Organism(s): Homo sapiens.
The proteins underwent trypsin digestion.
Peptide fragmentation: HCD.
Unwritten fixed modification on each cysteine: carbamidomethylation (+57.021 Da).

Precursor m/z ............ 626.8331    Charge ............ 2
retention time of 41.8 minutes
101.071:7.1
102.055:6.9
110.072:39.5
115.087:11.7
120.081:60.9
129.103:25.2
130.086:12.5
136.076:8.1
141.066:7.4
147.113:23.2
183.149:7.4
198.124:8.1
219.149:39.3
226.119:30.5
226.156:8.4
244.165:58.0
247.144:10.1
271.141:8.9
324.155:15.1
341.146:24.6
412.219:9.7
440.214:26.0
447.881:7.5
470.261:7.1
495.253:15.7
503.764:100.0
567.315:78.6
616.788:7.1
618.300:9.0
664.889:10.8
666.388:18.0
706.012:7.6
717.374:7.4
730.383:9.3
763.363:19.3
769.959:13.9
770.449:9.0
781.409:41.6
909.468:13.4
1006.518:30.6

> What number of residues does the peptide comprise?
Number of residues: 11.

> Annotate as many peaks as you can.
147.113 (y1), 244.165 (y2), 470.261 (y4), 567.315 (y5), 666.388 (y6), 781.409 (y7), 909.468 (y8), 1006.518 (y9), 503.764 (y9^2), 247.144 (b2), 129.103 (y1-H2O), 130.086 (y1-NH3), 226.156 (y2-H2O), 495.253 (y9-NH3^2), 219.149 (a2), 198.124 (int(PQ-CO)), 226.119 (int(PQ)), 324.155 (int(PPE)), 341.146 (int(PQD)), 440.214 (int(VPQD)), 101.071 (imm. Q), 102.055 (imm. E), 120.081 (imm. F)

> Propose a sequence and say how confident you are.
FVPQDVPPEPK
Posterior probability: 99%